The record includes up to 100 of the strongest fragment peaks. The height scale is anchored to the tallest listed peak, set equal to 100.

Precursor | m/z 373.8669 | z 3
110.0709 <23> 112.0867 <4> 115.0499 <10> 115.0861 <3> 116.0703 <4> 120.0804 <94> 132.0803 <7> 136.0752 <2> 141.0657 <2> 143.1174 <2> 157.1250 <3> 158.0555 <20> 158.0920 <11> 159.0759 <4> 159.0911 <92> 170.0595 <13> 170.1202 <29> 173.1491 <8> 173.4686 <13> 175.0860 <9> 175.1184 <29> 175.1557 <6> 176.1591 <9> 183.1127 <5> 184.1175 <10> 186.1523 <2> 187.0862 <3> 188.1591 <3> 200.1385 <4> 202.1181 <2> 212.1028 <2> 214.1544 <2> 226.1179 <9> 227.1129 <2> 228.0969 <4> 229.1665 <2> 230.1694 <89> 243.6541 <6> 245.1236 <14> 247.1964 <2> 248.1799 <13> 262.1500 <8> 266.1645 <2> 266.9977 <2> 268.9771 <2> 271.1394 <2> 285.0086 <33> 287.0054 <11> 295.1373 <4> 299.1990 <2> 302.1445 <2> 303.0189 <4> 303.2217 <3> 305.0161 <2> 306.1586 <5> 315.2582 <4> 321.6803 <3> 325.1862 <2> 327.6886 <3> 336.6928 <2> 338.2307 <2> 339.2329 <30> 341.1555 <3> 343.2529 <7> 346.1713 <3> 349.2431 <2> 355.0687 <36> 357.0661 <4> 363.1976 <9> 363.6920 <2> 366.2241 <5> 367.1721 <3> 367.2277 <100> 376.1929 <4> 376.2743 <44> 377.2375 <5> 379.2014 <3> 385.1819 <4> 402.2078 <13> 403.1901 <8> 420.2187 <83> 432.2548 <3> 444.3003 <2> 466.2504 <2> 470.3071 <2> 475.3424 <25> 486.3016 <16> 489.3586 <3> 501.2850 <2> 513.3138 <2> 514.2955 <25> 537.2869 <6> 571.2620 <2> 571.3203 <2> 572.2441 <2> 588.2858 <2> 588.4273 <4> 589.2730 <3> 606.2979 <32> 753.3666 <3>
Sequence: [TMT6plex]-HFWGTSR
Probability correct: 0.99
PTMs: a TMT 6/10/11-plex tag on the N-terminus
Elemental formula: C49[13C]4H75N14[15N]O12
Monoisotopic mass: 1118.5824 Da
Protein's organism: Chaetomium thermophilum
Precursor neutral mass: 1118.579 Da
Stretches of unproven order: none
Identified fragments: 110.07: Imm-H; 112.09: Imm-R-NH3; 120.08: Imm-F; 141.07: internal GT-H2O; 158.09: y1-NH3; 159.08: internal GT; 159.09: Imm-W; 175.12: y1; 184.12: b1 2+; 230.17: cleaved tag; 245.12: y2-NH3; 262.15: y2; 295.14: y5-NH3 2+; 339.23: a1; 346.17: y3-NH3; 363.20: y3; 367.23: b1; 379.20: b4 2+; 402.21: y4-H2O; 403.19: y4-NH3; 420.22: y4; 486.30: a2; 514.30: b2; 588.29: y5-H2O; 589.27: y5-NH3; 606.30: y5; 753.37: y6

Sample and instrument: Biological source: Thermochaetoides thermophila. Experimental condition: strain: CGMCC 3.17990; material: mycelium; medium: CCM medium; time: 3 days growth; temperature: 30, 50 and 55 °C mixed in one TMT set; fraction: 14. The digestion used trypsin. Run on Q Exactive Plus, fragmented with HCD.